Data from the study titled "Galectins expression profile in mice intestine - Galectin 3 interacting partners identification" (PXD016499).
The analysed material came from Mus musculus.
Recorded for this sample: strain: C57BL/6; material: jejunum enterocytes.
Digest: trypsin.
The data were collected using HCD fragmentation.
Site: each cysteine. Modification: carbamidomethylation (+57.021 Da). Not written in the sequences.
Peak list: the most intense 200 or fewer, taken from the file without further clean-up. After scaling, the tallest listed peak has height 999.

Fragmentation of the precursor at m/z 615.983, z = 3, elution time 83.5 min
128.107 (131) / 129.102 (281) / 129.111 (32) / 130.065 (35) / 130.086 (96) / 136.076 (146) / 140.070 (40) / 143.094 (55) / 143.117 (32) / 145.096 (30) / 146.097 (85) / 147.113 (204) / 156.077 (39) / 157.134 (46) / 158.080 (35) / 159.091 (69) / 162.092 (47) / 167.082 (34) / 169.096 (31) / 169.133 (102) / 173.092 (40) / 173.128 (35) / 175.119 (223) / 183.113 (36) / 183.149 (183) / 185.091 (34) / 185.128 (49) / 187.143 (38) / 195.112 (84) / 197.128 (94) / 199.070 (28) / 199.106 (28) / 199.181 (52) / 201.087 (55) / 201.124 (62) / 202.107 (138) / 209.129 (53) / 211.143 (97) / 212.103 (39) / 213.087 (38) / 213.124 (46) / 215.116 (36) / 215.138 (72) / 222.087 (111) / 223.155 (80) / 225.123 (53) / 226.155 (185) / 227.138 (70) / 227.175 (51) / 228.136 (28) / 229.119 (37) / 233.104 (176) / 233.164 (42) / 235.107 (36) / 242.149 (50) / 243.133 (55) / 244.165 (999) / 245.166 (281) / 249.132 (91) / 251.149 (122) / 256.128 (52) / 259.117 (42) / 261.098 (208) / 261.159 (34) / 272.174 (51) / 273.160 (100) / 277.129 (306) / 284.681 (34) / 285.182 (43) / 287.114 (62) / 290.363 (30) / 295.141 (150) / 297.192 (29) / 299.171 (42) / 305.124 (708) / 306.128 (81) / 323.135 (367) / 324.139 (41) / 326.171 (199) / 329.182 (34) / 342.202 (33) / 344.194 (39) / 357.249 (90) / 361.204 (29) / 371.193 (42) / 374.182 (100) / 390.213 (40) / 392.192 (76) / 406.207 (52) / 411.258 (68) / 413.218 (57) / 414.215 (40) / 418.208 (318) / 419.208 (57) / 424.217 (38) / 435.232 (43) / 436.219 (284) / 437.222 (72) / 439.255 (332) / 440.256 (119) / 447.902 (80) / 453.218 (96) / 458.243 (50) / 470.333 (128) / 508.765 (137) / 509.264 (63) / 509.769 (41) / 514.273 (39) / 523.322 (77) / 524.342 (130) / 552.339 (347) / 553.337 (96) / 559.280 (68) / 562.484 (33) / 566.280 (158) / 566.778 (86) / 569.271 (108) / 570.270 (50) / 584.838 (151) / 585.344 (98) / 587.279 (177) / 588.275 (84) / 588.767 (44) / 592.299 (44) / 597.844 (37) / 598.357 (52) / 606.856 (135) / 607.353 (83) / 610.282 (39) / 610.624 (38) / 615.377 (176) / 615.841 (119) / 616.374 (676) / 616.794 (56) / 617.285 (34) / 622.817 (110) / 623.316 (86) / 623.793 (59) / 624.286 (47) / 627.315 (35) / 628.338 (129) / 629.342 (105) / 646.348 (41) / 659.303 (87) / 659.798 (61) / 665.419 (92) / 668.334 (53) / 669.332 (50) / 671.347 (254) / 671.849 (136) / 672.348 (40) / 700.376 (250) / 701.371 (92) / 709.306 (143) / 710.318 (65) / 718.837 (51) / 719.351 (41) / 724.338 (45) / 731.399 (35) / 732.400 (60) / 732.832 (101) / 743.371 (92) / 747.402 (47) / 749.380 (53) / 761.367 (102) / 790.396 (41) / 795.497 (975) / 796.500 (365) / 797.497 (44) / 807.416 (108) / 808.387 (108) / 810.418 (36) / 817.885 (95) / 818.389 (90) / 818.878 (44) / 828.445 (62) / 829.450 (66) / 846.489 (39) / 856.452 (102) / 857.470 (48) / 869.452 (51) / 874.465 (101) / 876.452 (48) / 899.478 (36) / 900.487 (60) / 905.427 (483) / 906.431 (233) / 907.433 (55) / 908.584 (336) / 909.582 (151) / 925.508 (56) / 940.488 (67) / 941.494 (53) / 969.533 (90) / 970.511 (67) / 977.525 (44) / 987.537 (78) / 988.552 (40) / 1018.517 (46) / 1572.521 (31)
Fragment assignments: 175.119 y1 +R | 435.232 y3 +PY | 709.306 y5 +NC | 808.387 y6 +V | 905.427 y7 +P | 453.218 y7²⁺ | 1018.517 y8 +I | 213.124 b2 +[+42.0106]-LG | 424.217 b4 +PN | 587.279 b5 +Y | 700.376 b6 +L | 418.208 y3-NH3 | 195.112 b2-H2O | 406.207 b4-H2O | 569.271 b5-H2O | 810.418 b7-H2O | 128.107 a1 | 185.128 a2 | 136.076 Y immonium | 129.111 a1 M+1 | 419.208 y3-NH3 M+1 | 570.270 b5-H2O M+1 | 906.431 y7 M+1 | 907.433 y7 M+2
Proposed peptides:
1. [+42.0106]-LGPNYLQIPVNCPYR | doubtful
Precursor neutral mass: 1844.927 Da